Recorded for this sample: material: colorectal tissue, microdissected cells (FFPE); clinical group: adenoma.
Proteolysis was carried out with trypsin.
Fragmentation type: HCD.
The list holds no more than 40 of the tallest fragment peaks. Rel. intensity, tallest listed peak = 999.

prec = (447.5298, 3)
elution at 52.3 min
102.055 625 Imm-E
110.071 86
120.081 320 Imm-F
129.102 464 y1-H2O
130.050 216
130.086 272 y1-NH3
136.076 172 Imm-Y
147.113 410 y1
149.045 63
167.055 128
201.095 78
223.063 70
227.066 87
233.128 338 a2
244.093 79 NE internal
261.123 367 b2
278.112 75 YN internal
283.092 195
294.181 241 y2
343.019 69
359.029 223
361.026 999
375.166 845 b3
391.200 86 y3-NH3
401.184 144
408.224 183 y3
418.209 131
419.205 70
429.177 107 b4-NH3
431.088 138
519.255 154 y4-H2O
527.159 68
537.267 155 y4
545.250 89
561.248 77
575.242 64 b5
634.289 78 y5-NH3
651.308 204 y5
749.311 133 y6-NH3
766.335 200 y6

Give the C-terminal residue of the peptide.
Lysine, i.e. K.

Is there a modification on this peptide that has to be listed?
No.

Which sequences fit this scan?
PYNAEDNENFK [99%]

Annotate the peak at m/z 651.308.
For m/z 651.308, the assignment is y5: the last 5 residues (NENFK), charge 1+.

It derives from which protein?
CXXC motif containing zinc binding protein (CZIB, Q9NWV4), residues 85 to 95.

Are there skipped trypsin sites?
No, none.